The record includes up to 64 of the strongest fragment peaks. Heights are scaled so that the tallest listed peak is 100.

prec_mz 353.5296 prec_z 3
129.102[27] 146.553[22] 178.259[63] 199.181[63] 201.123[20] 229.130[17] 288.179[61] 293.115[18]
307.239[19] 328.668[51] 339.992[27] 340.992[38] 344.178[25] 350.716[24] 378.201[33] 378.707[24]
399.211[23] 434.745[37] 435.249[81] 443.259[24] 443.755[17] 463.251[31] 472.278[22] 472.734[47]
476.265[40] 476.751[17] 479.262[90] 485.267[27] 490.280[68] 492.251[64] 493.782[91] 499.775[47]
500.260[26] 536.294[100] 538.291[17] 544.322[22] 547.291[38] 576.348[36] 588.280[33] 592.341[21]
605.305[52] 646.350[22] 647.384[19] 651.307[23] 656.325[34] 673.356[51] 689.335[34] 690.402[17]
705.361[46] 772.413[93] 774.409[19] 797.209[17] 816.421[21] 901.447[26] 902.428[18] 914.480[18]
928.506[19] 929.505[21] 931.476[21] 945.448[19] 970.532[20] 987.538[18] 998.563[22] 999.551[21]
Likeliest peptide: NRFTHVLTA
Estimated confidence: very high, 99%
Modifications: none
Molecular formula: C47H75N15O13
Bond coverage: 8 of 8
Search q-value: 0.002
Protein: FAD synthase (FLAD1, Q8NFF5)
Organism: Homo sapiens
Residues whose order the peaks leave open: none
Identified fragments:
288.179,c2
328.668,b5++
378.201,b6++
434.745,b7++
435.249,c3
443.259,c7++
476.265,b8-H2O++
476.751,b8-NH3++
485.267,b8++
493.782,c8++
536.294,c4
656.325,b5
673.356,c5
772.413,c6
928.506,z8
929.505,z8 M+1

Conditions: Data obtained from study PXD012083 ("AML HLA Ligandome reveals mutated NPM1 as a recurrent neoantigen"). The origin of the sample is Homo sapiens. The study profiles HLA class I and class II (HLA-DR) ligandomes of primary acute myeloid leukemia tumor samples and two AML cell lines to look for endogenous neoantigens from recurrent shared mutations such as NPM1. Thirteen patient PBMC samples were each measured three times with complementary acquisition methods on an Orbitrap Elite, and the cell lines were measured on a Fusion Lumos. Sample conditions: clinical group: acute myeloid leukemia; extract: HLA-bound peptides (immunoprecipitation). Was there a digestion step? No, the peptides were measured without protease treatment. Frag. method: EThcD.